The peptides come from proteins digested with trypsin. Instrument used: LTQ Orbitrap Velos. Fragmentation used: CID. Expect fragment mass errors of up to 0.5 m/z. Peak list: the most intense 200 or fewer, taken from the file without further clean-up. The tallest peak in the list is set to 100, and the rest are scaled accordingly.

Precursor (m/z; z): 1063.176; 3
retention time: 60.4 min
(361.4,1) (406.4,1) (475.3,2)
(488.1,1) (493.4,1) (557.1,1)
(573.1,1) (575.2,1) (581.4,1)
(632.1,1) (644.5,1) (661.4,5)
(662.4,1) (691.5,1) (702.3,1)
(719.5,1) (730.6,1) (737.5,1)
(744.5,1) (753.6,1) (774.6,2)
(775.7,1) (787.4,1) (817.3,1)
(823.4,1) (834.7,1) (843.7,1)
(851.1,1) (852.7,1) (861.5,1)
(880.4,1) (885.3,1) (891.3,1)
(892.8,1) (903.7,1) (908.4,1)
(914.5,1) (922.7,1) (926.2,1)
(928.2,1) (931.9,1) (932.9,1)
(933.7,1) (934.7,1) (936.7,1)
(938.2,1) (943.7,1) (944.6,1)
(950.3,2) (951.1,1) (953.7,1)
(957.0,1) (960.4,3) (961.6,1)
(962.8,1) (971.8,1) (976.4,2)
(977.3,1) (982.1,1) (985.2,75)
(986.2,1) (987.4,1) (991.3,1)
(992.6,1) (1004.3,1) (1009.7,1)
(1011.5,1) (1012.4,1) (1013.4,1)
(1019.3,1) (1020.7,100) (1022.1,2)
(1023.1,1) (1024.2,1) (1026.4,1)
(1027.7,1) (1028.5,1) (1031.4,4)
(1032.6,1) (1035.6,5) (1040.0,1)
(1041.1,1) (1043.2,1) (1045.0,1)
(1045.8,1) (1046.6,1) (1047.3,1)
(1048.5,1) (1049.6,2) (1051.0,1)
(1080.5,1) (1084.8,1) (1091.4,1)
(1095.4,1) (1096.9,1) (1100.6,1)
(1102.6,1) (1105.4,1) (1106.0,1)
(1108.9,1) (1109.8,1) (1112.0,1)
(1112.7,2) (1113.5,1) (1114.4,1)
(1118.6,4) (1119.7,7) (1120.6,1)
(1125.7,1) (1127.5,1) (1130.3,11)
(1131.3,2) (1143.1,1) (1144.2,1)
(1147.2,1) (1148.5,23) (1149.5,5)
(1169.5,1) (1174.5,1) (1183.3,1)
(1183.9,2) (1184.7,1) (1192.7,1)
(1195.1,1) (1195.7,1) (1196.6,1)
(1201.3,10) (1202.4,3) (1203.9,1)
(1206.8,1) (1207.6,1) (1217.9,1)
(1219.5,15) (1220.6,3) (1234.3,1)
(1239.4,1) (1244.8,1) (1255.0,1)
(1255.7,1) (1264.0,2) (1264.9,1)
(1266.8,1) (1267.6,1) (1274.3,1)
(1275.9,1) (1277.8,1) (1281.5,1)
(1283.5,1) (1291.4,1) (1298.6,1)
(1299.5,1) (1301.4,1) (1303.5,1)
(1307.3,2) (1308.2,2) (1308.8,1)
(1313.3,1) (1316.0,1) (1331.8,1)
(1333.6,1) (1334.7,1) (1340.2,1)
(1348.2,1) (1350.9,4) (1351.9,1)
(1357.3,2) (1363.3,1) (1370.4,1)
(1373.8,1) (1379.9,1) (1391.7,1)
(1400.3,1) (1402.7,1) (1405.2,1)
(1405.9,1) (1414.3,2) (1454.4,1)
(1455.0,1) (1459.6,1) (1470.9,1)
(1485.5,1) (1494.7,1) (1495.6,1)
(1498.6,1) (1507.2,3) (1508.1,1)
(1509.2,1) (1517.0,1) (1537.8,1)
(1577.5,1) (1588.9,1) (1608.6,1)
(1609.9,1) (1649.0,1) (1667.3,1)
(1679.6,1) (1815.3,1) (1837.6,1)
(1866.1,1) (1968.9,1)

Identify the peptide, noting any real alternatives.
  TWTVSPDYVVAPGPEEGANVSAGELWNWR 0.99

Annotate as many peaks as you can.
661.4 is y4 | 662.4 is y4 M+1 | 960.4 is y7 | 961.6 is y7 M+1 | 985.2 is y18²⁺ | 1020.7 is y19²⁺ | 1035.6 is b20²⁺ | 1118.6 is y9 | 1119.7 is y21²⁺ | 1130.3 is b10-H2O | 1131.3 is b10-H2O M+1 | 1148.5 is b10 | 1149.5 is b10 M+1 | 1201.3 is y22²⁺ | 1219.5 is b11 | 1220.6 is b11 M+1 | 1264.0 is b25²⁺ | 1307.3 is y24²⁺ | 1350.9 is y25²⁺ | 1357.3 is b26²⁺ | 1507.2 is b28²⁺

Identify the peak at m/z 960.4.
What appears at m/z 960.4 is y7, namely the last 7 residues (GELWNWR), charge 1+.